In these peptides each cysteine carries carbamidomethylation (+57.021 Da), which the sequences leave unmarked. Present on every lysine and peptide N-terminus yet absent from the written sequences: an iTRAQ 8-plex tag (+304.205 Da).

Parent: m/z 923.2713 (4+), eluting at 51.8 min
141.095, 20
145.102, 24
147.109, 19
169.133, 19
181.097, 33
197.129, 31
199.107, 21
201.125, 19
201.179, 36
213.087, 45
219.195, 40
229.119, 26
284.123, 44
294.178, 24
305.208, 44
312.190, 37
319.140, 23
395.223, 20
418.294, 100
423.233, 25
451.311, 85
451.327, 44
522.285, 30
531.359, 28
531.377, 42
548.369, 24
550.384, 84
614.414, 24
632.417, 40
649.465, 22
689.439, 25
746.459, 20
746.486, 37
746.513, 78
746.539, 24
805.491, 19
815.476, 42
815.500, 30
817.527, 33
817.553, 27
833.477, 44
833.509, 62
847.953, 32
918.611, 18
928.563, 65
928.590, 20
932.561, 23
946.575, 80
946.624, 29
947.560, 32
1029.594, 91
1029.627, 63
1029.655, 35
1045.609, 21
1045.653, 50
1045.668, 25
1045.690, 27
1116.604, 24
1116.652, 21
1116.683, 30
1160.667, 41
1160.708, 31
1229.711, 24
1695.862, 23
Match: ILTGGSIVDSEGNFVQPTIVEISPDAPVVK
ID confidence: very strong
Molecular formula: C152[13C]14H273N39[15N]2O52; Theoretical neutral mass: 3689.0389 Da; Precursor error: +4.7 ppm; Backbone bonds with an ion: 17 of 29; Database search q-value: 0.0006; Observed mass: 3689.056 Da; Stretches of unproven order: S10-I22
Identified fragments:
141.095, 20 unassigned
145.102, 24 unassigned
147.109, 19 unassigned
169.133, 19 internal PV-CO
181.097, 33 internal PT-H2O
197.129, 31 internal PV
199.107, 21 internal PT
201.125, 19 unassigned
201.179, 36 unassigned
213.087, 45 internal PD
219.195, 40 unassigned
229.119, 26 internal VE
284.123, 44 internal PDA
294.178, 24 internal PTI-H2O
305.208, 44 unassigned
312.190, 37 internal PTI
319.140, 23 internal GNF
395.223, 20 unassigned
418.294, 100 b1
423.233, 25 unassigned
451.311, 85 y1
451.327, 44 unassigned
522.285, 30 unassigned
531.359, 28 unassigned
531.377, 42 b2
548.369, 24 unassigned
550.384, 84 y2
614.414, 24 b3-H2O
632.417, 40 b3
649.465, 22 y3
689.439, 25 b4
746.459, 20 b5
746.486, 37 unassigned
746.513, 78 y4
746.539, 24 unassigned
805.491, 19 unassigned
815.476, 42 unassigned
815.500, 30 b6-H2O
817.527, 33 unassigned
817.553, 27 y5
833.477, 44 unassigned
833.509, 62 b6
847.953, 32 unassigned
918.611, 18 unassigned
928.563, 65 unassigned
928.590, 20 b7-H2O
932.561, 23 y6
946.575, 80 b7
946.624, 29 unassigned
947.560, 32 unassigned
1029.594, 91 unassigned
1029.627, 63 y7
1029.655, 35 unassigned
1045.609, 21 unassigned
1045.653, 50 b8
1045.668, 25 unassigned
1045.690, 27 unassigned
1116.604, 24 unassigned
1116.652, 21 y8
1116.683, 30 unassigned
1160.667, 41 b9
1160.708, 31 unassigned
1229.711, 24 b10-H2O
1695.862, 23 unassigned

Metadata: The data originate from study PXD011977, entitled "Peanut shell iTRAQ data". Sample organism: Arachis hypogaea. Conditions of this sample: run type: fraction series; material: shell; extract: high-pH reversed-phase peptide fraction; itraq channels: mixed treatment conditions. The proteins underwent trypsin digestion. Instrument of acquisition: TripleTOF 5600.